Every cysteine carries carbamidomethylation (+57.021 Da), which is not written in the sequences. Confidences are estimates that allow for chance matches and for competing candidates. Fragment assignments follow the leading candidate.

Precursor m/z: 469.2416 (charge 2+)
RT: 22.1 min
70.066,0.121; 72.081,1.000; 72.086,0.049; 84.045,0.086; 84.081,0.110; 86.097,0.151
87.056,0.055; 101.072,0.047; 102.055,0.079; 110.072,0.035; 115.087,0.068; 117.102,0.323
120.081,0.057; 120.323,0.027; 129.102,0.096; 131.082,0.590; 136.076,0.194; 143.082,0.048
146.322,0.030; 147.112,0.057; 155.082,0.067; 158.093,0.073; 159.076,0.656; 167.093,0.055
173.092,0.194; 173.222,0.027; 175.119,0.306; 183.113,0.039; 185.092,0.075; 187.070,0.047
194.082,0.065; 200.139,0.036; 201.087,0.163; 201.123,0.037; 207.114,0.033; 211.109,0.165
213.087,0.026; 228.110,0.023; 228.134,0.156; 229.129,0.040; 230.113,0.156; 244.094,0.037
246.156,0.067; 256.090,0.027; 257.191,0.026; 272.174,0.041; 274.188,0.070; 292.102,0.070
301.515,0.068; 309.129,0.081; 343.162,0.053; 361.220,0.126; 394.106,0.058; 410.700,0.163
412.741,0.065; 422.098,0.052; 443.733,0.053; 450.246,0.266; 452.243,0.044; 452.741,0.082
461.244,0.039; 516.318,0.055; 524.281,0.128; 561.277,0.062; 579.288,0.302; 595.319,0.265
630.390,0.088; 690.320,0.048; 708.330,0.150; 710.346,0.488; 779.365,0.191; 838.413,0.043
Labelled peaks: 72.08 -> imm. V, 84.05 -> imm. Q-NH3, 101.07 -> imm. Q, 136.08 -> imm. Y, 158.09 -> y1-NH3, 175.12 -> y1, 200.14 -> a2, 211.11 -> b2-NH3, 228.13 -> b2, 274.19 -> y2, 343.16 -> b3, 361.22 -> y3, 410.70 -> y7-H2O++, 524.28 -> y4, 595.32 -> y5, 710.35 -> y6, 838.41 -> y7
Potential peptides:
1) VQDAYSVR (confidence 99%)
Formula: C40H64N12O14
Error: +2.3 ppm
Explained intensity: 38%
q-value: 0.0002
From protein: Histidine ammonia-lyase (hutH, A0ABY6IHZ8)
Species: Streptomyces peucetius

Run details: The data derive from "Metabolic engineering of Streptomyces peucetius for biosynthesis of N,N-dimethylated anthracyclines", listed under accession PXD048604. Organism: Streptomyces peucetius subsp. caesius. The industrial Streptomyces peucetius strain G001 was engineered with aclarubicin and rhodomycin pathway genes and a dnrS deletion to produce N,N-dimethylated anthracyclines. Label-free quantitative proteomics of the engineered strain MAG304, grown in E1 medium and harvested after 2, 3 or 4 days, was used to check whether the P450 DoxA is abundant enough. The proteins had been digested by trypsin. The peptide ions were fragmented by HCD; the mass spectrometer was Q Exactive HF.